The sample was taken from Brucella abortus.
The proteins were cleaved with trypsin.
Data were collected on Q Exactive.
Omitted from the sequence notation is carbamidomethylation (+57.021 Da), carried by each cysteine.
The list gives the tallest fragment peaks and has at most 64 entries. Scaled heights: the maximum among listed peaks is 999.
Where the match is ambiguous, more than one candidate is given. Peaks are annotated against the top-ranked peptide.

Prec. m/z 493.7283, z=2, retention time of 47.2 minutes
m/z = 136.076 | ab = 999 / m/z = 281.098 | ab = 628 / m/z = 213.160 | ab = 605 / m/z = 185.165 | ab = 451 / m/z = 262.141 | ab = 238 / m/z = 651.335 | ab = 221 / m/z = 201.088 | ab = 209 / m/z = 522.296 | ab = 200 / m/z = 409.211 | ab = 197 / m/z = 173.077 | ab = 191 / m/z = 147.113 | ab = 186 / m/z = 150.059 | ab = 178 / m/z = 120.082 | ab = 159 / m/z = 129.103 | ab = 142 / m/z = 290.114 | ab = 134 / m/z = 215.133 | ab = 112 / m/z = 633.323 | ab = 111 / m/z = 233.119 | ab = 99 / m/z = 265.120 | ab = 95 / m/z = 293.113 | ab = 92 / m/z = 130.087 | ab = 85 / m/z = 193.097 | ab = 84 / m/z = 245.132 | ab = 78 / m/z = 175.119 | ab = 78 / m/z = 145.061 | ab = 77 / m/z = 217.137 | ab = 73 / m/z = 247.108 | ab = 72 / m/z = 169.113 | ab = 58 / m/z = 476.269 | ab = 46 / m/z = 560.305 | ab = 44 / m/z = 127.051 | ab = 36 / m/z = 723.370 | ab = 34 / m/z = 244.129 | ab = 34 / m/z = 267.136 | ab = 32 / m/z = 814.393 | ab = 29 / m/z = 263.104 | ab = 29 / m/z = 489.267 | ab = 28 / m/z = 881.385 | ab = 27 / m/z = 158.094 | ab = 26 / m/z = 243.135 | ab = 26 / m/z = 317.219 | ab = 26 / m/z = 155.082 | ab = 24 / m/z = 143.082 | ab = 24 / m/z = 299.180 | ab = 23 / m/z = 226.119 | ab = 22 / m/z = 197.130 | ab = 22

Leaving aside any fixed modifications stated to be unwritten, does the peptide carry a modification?
The answer is no.

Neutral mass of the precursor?
985.442 Da, which is the difference m/z − 1.00728 multiplied by 2.

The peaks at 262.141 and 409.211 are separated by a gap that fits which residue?
A difference of 147.070 is observed; it matches phenylalanine (F), residue mass 147.068.

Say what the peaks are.
- 120.08: immonium F
- 129.10: y_1-H2O
- 130.09: y_1-NH3
- 136.08: immonium Y
- 145.06: a_2
- 147.11: y_1
- 244.13: y_2-H2O
- 262.14: y_2
- 409.21: y_3
- 522.30: y_4
- 633.32: y_5-H2O
- 651.34: y_5
- 814.39: y_6

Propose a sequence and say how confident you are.
DGYELFDK
Match confidence: near certain, 99%

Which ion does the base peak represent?
Identity of m/z 136.076: immonium Y - the immonium ion of tyrosine.

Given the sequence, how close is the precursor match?
The calculated value is m/z 493.7269, and the resulting error is +2.8 ppm.

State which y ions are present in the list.
y1, y2, y3, y4, y5 and y6.

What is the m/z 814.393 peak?
At m/z 814.393 the ion is y_6, which denotes the last 6 residues (YELFDK), charge 1+.